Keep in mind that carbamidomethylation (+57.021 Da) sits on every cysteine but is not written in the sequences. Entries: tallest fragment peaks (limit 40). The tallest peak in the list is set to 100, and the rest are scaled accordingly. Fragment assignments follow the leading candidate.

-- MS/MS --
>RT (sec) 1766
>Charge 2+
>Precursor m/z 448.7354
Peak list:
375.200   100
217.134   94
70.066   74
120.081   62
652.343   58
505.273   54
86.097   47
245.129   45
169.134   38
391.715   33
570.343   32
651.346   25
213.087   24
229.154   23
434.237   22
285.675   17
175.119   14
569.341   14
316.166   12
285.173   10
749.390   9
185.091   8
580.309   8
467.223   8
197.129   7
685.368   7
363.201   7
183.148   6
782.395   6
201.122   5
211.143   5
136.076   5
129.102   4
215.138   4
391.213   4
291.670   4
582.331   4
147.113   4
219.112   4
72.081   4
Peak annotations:
| m/z | ion |
|---|---|
| 70.066 | imm P |
| 120.081 | imm F |
| 175.119 | y1+ |
| 217.134 | a2+ |
| 219.112 | int(FA) |
| 245.129 | b2+ |
| 316.166 | int(PFA) |
| 363.201 | y3+ |
| 375.200 | y7++ |
| 434.237 | y4+ |
| 505.273 | y5+ |
| 652.343 | y6+ |
| 749.390 | y7+ |
Putative peptide: FPFAASTR
Chance of being right: 99%
Precursor error: +1.2 ppm | Intensity explained: 61% | Cleavages seen: 6 of 7 | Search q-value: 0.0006 | From protein: Large ribosomal subunit protein eL14 (PSYICH_LOCUS13605, A0A9P0D647) | Location: 97-104 | Protein's organism: Psylliodes chrysocephalus | Neutral mass: 895.456 Da

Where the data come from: Sample species: Psylliodes chrysocephalus. The digesting enzyme was trypsin. Fragment spectra were generated by HCD and measured on Q Exactive.